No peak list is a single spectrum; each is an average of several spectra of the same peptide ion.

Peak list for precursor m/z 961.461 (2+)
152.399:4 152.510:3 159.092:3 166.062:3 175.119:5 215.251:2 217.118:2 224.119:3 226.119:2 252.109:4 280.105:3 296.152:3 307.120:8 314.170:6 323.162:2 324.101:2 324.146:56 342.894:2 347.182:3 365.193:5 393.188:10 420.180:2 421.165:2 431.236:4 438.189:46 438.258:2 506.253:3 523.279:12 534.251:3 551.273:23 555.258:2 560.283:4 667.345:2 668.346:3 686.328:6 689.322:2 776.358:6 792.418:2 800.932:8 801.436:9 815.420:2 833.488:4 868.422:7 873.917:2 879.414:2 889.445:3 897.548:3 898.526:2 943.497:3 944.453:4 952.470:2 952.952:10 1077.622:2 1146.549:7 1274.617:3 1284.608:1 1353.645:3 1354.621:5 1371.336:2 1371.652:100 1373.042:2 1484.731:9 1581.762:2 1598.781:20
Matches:
1. WHNIPQGEALSEEQQR (near certain, 99%)
Modified residues: none
Elemental formula: C82H124N26O28
Explained intensity: 74%
Bonds covered: 9 of 15
Stretches of unproven order: P5-A9, L10-S11
Peak labels: 175.119 is y1, 431.236 is y3, 560.283 is y4, 689.322 is y5, 889.445 is y7, 1371.652 is y12, 686.328 is y12(2+), 1484.731 is y13, 1598.781 is y14, 868.422 is y15(2+), 324.146 is b2, 438.189 is b3, 551.273 is b4, 1353.645 is y12-18, 1354.621 is y12-17, 1581.762 is y14-17, 420.180 is b3-18, 421.165 is b3-17, 534.251 is b4-17, 296.152 is a2, 523.279 is a4, 952.952 is precursor-17(2+), 226.119 is internal-PQ, 252.109 is internal-HN, 314.170 is internal-EAL, 365.193 is internal-HNI, 159.092 is Imm-W

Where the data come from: Sample organism: Escherichia coli. The technique used to fragment the peptides was HCD.